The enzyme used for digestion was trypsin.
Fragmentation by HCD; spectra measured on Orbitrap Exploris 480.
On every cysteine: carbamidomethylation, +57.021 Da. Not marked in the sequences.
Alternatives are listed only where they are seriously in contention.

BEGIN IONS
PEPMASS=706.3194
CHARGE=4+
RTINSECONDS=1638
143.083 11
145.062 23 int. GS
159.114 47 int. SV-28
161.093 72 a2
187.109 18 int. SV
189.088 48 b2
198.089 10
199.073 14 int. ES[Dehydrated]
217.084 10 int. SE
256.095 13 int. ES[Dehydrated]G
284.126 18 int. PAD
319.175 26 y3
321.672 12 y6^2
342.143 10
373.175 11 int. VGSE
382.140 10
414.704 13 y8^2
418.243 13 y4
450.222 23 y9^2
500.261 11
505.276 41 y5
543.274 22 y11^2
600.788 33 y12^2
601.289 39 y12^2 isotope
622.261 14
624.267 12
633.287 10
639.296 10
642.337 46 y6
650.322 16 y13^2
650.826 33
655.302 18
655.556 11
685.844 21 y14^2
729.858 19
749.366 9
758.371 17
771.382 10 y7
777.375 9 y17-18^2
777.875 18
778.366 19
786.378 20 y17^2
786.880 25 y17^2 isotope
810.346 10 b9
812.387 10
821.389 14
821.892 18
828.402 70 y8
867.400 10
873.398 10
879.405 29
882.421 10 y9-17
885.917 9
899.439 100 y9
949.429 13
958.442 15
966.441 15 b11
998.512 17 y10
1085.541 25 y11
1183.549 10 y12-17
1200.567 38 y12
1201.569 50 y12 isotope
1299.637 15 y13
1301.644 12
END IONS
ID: TSPADHGGSVGSES[Dehydrated]GGSAVDSVAGEHSVSGR - 15%; TSPADHGGSVGS[Dehydrated]ESGGSAVDSVAGEHSVSGR - 15%; TSPADHGGSVGSESGGS[Dehydrated]AVDSVAGEHSVSGR - 15%; TSPADHGGSVGSE[Dehydrated]SGGSAVDSVAGEHSVSGR - 15%
The doubt is over which residue is modified.
Precursor neutral mass: 2821.248 Da